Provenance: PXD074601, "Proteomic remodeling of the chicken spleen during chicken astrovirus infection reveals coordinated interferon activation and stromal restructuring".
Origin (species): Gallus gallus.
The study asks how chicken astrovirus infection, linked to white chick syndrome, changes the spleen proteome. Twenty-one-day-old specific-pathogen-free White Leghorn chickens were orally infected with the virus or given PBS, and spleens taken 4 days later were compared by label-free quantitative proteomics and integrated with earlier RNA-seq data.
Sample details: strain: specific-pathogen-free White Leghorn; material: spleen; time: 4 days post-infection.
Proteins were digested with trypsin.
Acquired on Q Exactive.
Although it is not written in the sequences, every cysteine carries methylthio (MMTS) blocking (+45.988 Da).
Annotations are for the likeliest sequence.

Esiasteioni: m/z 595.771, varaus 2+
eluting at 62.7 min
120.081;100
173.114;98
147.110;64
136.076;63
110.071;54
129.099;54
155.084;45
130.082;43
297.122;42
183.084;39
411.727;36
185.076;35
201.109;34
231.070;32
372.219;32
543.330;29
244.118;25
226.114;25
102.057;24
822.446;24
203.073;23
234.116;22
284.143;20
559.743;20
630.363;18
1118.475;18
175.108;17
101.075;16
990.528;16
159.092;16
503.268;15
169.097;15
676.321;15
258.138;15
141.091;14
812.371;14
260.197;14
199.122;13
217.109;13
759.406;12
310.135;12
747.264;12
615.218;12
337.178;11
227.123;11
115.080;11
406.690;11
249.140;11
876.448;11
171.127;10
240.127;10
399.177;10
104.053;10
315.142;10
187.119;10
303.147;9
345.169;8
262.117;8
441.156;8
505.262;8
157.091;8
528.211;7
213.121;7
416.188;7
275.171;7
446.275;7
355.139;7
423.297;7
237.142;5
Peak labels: 102.057 Imm-E, 159.092 Imm-W, 260.197 y2, 446.275 y3, 543.330 y4, 630.363 y5, 759.406 y6
Putative peptide: DDSNESPWIK - fairly high
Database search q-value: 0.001 | Source protein: IQ motif containing GTPase activating protein 2 (IQGAP2, A0A8V0Y7K9) | Protein positions: 676-685 | Organism: Gallus gallus | Neutral mass: 1189.527 Da